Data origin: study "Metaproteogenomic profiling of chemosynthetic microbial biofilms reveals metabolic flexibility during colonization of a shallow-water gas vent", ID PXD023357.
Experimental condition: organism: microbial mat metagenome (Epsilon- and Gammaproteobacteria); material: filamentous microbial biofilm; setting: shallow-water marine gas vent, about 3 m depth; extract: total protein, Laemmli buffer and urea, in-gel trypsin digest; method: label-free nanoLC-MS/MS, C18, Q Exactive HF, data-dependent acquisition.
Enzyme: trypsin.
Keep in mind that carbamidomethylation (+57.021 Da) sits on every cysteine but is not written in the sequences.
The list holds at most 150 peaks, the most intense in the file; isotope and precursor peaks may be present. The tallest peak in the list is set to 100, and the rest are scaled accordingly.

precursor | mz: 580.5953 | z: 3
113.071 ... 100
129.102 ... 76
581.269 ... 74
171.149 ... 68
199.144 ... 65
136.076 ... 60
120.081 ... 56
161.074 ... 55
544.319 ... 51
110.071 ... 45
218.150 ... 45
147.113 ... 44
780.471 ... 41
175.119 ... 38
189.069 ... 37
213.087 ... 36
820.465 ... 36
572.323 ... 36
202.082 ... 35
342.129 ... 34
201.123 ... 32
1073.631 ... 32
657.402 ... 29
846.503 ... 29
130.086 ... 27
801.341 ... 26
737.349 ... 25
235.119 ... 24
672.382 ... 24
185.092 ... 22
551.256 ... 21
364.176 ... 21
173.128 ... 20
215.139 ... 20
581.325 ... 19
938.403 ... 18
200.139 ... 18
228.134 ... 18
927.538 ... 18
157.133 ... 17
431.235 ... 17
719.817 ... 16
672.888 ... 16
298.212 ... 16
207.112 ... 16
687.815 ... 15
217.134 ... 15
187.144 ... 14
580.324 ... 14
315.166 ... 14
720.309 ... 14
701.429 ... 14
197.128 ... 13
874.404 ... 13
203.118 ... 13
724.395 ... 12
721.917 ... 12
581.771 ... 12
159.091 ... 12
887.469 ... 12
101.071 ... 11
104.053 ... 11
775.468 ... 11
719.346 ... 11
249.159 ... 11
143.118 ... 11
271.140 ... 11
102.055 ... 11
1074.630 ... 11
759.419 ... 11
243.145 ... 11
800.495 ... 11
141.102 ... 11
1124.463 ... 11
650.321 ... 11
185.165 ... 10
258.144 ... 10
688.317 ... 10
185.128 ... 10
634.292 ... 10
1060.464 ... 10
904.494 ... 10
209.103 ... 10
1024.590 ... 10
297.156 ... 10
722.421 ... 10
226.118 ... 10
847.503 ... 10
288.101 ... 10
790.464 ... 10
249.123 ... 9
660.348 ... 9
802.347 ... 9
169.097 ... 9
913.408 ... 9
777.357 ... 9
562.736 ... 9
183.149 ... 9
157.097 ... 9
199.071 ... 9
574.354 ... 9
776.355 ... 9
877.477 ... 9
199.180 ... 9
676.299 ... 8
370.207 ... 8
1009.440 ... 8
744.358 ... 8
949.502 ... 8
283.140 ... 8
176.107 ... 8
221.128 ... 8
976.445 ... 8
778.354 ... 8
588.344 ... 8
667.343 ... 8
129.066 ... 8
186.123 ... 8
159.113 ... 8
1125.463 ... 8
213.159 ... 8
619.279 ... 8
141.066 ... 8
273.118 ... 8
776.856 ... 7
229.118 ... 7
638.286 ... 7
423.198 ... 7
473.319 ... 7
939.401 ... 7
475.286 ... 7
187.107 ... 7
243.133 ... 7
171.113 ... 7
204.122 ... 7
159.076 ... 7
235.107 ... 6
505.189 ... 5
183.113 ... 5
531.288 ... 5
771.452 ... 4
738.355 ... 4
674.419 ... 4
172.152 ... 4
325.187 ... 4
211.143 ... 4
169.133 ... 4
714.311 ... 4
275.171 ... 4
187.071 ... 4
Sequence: GMLSNLDAHSSFM[+15.9949]DAK
Conf.: almost certain
Next best: nothing close
Modifications: oxidation on M13 | Chemical formula: C72H114N20O26S2 | Monoisotopic mass: 1738.7655 Da | Mass error: -0.8 ppm | Cleavages seen: 11 of 15 | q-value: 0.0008 | Observed mass: 1738.764 Da
Labelled peaks:
* 104.053 = imm(M)
* 110.071 = imm(H)
* 120.081 = imm(F)
* 129.102 = y1-H2O+
* 130.086 = y1-NH3+
* 147.113 = y1+
* 161.074 = a2+
* 189.069 = b2+
* 200.139 = y2-H2O+
* 201.123 = y2-NH3+
* 218.150 = y2+
* 315.166 = y3-H2O+
* 562.736 = y10++
* 619.279 = y11++
* 676.299 = y12++
* 687.815 = y13-CH4SO++
* 688.317 = y13-CH4SO++ isotope
* 714.311 = y6+
* 719.817 = y13++
* 737.349 = y7-CH4SO+
* 738.355 = y7-CH4SO+ isotope
* 744.358 = y14-CH4SO++
* 776.355 = y14++
* 776.856 = y14++ isotope
* 777.357 = y14++ 2nd isotope
* 801.341 = y7+
* 802.347 = y7+ isotope
* 874.404 = y8-CH4SO+
* 938.403 = y8+
* 939.401 = y8+ isotope
* 1009.440 = y9+
* 1060.464 = y10-CH4SO+
* 1124.463 = y10+
* 1125.463 = y10+ isotope